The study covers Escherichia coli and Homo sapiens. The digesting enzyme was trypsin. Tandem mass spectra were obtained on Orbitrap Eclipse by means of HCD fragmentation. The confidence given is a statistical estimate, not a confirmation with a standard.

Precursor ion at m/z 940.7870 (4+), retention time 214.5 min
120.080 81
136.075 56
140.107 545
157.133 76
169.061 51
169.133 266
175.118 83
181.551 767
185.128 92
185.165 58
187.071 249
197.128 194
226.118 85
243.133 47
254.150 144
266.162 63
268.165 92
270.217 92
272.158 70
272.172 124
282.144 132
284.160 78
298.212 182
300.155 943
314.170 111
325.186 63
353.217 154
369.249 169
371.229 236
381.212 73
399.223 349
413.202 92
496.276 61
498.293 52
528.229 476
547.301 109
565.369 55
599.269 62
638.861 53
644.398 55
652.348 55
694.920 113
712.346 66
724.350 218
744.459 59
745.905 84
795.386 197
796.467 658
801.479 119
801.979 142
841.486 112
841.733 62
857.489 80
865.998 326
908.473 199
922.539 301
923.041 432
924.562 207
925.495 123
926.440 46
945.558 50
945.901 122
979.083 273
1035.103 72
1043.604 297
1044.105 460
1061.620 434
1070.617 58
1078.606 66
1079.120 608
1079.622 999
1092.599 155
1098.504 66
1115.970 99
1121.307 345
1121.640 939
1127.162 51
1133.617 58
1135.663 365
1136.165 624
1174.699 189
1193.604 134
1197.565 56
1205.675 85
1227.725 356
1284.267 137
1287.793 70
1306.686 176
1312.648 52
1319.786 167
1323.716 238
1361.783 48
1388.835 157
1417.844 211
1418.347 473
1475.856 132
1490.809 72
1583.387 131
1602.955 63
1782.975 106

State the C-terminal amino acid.
Arginine, written R.

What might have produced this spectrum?
EGLVPVSEDPVAIK[+56.0262]IAELLENVTLIHKPVSLQPR
Estimated probability: 90%
Other possibilities: n/a

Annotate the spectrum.
m/z 175.118: y1
m/z 272.172: y2
m/z 796.467: y7
m/z 924.562: y8
m/z 1061.620: y9
m/z 1174.699: y10
m/z 1287.793: y11
m/z 644.398: y11++
m/z 1388.835: y12
m/z 694.920: y12++
m/z 744.459: y13++
m/z 801.479: y14++
m/z 865.998: y15++
m/z 922.539: y16++
m/z 979.083: y17++
m/z 1043.604: y18++
m/z 1079.120: y19++
m/z 1135.663: y20++
m/z 1227.725: y21++
m/z 1284.267: y22++
m/z 1319.786: y23++
m/z 1417.844: y25++
m/z 945.558: y25+++
m/z 1583.387: y28++
m/z 1121.307: y30+++
m/z 187.071: b2
m/z 300.155: b3
m/z 399.223: b4
m/z 496.276: b5
m/z 926.440: b9
m/z 1193.604: b12
m/z 1306.686: b13
m/z 1490.809: b14
m/z 745.905: b14++
m/z 857.489: y15-NH3++
m/z 1070.617: y19-NH3++
m/z 169.061: b2-H2O
m/z 282.144: b3-H2O
m/z 381.212: b4-H2O
m/z 272.158: a3
m/z 371.229: a4
m/z 157.133: int(AI-CO)
m/z 169.133: int(VP-CO)
m/z 185.128: int(AI)
m/z 197.128: int(VP)
m/z 226.118: int(QP)
m/z 243.133: int(EL)
m/z 266.162: int(HK)
m/z 268.165: int(PVA)
m/z 270.217: int(IK[+56.0262]-CO)
m/z 284.160: int(PVS)
m/z 298.212: int(IK[+56.0262])
m/z 314.170: int(IAE)
m/z 369.249: int(AIK[+56.0262])
m/z 413.202: int(PVSE)
m/z 498.293: int(K[+56.0262]IAE)
m/z 528.229: int(PVSED)
m/z 565.369: int(PVAIK[+56.0262])
m/z 801.979: y14++ isotope
m/z 923.041: y16++ isotope
m/z 945.901: y25+++ isotope
m/z 1044.105: y18++ isotope
m/z 1079.622: y19++ isotope
m/z 1121.640: y30+++ isotope
m/z 1136.165: y20++ isotope
m/z 1418.347: y25++ isotope

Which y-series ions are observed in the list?
y1, y2, y7, y8, y9, y10, y11, y12, y13, y14, y15, y16, y17, y18, y19, y20, y21, y22, y23, y25, y28 and y30.

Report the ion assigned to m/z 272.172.
What appears at m/z 272.172 is y2, namely the last 2 residues (PR), charge 1+.

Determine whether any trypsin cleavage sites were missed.
Zero.